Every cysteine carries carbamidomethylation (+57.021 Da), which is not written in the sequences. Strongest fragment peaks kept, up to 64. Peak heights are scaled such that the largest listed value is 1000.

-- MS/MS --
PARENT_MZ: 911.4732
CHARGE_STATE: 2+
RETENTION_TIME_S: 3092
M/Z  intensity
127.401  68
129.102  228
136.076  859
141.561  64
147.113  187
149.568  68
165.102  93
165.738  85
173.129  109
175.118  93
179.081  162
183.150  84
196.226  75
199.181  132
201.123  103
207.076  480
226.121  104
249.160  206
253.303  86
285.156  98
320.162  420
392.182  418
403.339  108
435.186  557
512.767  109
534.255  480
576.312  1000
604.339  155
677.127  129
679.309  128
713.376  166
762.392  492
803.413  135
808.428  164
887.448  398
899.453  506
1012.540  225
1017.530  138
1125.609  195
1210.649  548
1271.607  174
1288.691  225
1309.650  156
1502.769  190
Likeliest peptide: (carb)-YLDVYLIHWPQGFK
Confidence in the match: 0.99
Other contenders: none close
Modifications: carbamylation on the N-terminus
Theoretical neutral mass: 1820.9250 Da
Mass error: +3.8 ppm
Cleavages seen: 10 of 13
Precursor neutral mass: 1820.932 Da
Residues the ladder does not order: P10-F13
Annotated peaks:
ion	m/z
y1-18	129.102
imm Y	136.076
y1	147.113
a1	179.081
b1	207.076
internal-PQ	226.121
b2	320.162
b3	435.186
b4	534.255
y5	576.312
b5-18	679.309
y6	762.392
y13^2	808.428
y7	899.453
y8	1012.540
y9	1125.609
y10	1288.691
y12	1502.769

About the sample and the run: Source organism: Homo sapiens. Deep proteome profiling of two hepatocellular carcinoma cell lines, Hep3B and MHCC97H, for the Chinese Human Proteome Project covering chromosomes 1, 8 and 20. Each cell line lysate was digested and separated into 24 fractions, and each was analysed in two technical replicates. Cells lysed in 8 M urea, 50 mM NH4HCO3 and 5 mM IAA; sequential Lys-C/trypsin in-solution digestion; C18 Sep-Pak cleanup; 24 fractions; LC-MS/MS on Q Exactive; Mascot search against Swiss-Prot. Sample details: run type: fraction series; strain: MHCC97H; material: cells; health: hepatocellular carcinoma; method: Q Exactive, data-dependent LC-MS/MS; fraction: fraction 18. Fragmentation | HCD.